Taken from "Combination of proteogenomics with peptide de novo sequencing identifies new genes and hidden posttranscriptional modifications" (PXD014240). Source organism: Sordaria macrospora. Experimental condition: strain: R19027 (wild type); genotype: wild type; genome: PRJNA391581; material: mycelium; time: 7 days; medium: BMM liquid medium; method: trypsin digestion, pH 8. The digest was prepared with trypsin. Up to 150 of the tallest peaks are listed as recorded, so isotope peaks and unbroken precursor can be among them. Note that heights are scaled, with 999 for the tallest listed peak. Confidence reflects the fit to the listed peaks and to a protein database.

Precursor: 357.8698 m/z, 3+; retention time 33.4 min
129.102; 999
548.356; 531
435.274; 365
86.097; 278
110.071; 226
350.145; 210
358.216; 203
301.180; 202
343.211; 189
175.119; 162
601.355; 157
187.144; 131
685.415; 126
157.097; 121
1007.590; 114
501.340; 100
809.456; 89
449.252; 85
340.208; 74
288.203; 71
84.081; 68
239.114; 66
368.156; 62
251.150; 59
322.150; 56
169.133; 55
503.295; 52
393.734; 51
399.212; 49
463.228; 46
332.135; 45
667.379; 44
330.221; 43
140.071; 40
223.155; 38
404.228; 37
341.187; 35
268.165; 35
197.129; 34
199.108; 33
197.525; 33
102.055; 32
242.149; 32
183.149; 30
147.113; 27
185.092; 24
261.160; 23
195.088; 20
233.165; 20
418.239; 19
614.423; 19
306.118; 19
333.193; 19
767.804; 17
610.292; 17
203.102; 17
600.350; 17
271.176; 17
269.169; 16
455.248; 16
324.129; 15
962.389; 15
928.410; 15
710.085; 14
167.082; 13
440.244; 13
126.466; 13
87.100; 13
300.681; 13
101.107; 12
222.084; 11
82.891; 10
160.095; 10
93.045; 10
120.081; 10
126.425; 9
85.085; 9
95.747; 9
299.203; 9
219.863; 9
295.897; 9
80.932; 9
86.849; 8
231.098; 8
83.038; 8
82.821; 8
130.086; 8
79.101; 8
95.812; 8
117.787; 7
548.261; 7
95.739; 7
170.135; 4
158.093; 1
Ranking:
* GVETHLFIR | very strong
Monoisotopic mass: 1070.5873 Da
Intensity explained: 60%
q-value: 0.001
From protein: Glutathione reductase (SMACR_04094, A0A8S8ZM05)
Location: 235-243
Protein's organism: Sordaria macrospora
Measured neutral mass: 1070.588 Da
Peptide ends: one end was not made by the enzyme
Order taken from the database: G1-V2
Matched peaks:
imm. L/I: 86.097
imm. L/I isotope: 87.100
imm. E: 102.055
imm. H: 110.071
imm. F: 120.081
a2: 129.102
b2: 157.097
y1-17: 158.093
y1: 175.119
internal ET-28: 203.102
internal HL-28: 223.155
internal ET: 231.098
internal LF-28: 233.165
internal TH: 239.114
internal HL: 251.150
internal LF: 261.160
y2-17: 271.176
y2: 288.203
y5^2: 343.211
internal ETH-18: 350.145
internal ETH: 368.156
y6^2: 393.734
y3: 435.274
b8-18^2: 440.244
y4: 548.356
y5: 685.415